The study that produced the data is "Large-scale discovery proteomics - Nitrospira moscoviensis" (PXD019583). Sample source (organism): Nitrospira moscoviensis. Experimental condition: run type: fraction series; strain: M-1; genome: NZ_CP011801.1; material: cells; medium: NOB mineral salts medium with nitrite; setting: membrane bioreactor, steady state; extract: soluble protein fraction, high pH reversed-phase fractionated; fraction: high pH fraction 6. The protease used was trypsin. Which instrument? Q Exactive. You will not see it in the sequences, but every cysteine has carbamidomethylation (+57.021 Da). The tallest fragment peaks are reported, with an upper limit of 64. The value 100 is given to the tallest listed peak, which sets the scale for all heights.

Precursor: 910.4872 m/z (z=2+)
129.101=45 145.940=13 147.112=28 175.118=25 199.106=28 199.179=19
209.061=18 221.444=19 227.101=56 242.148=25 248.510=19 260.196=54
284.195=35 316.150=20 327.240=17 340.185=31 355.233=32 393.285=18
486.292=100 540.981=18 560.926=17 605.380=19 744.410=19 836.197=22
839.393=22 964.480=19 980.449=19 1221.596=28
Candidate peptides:
1. ILGAIHNNMEQIPELK, 90%
PTMs: none
Formula: C80H134N22O24S
Calculated monoisotopic mass: 1818.9662 Da
Intensity explained: 66%
Backbone bonds with an ion: 7 of 15
Measured neutral mass: 1818.960 Da
Residues the ladder does not order: I1-G3, I5-H6, N7-Q11, P13-E14
Interpreted peaks:
129.101=45 [y1-18] 145.940=13 [n/a] 147.112=28 [y1] 175.118=25 [n/a] 199.106=28 [int PE-28] 199.179=19 [a2]
209.061=18 [n/a] 221.444=19 [n/a] 227.101=56 [int PE] 242.148=25 [int QI] 248.510=19 [n/a] 260.196=54 [y2]
284.195=35 [b3] 316.150=20 [n/a] 327.240=17 [a4] 340.185=31 [int IPE] 355.233=32 [b4] 393.285=18 [n/a]
486.292=100 [y4] 540.981=18 [n/a] 560.926=17 [n/a] 605.380=19 [b6] 744.410=19 [n/a] 836.197=22 [n/a]
839.393=22 [n/a] 964.480=19 [n/a] 980.449=19 [n/a] 1221.596=28 [b11]